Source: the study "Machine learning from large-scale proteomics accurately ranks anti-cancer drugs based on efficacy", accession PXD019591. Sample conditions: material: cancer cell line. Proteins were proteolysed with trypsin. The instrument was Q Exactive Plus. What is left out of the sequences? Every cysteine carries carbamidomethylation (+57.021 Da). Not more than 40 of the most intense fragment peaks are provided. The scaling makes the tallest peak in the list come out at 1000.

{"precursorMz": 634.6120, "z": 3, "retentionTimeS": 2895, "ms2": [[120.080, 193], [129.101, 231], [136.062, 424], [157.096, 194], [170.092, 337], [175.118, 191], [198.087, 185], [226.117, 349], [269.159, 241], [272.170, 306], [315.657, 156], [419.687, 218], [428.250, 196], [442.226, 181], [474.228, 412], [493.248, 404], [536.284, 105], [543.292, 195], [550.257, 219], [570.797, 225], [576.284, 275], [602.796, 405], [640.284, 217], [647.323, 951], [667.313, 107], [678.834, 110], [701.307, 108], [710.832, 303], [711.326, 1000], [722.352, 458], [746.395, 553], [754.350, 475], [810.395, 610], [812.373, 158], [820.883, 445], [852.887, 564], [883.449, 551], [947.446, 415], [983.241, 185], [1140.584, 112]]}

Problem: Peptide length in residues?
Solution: Number of residues: 18.

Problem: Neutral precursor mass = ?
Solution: The calculation (m/z − 1.00728) × 3 returns 1900.814 Da.

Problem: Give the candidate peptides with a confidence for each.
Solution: VGS[Phospho]ASSEGSIHVAM[Oxidation]GNFR 0.95

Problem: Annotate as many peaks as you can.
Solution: 175.118 [y1], 493.248 [y4], 640.284 [y5], 711.326 [y6], 810.395 [y7], 947.446 [y8], 474.228 [y8++], 602.796 [y11++], 667.313 [y12++], 710.832 [y13++], 754.350 [y14++], 157.096 [b2], 576.284 [y5-CH4SO], 647.323 [y6-CH4SO], 746.395 [y7-CH4SO], 883.449 [y8-CH4SO], 442.226 [y8-CH4SO++], 1140.584 [y11-CH4SO], 570.797 [y11-CH4SO++], 678.834 [y13-CH4SO++], 722.352 [y14-CH4SO++], 852.887 [y17-H3PO4++], 226.117 [b3-H3PO4], 129.101 [a2], 120.080 [imm. F]

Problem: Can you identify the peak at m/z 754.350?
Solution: The identity of the m/z 754.350 peak is y14++: the last 14 residues (SSEGSIHVAMGNFR), charge 2+.

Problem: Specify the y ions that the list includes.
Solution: y1, y4, y5, y6, y7, y8, y11, y12, y13 and y14.

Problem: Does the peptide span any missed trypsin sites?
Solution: No missed cleavages.

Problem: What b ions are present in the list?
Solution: b2.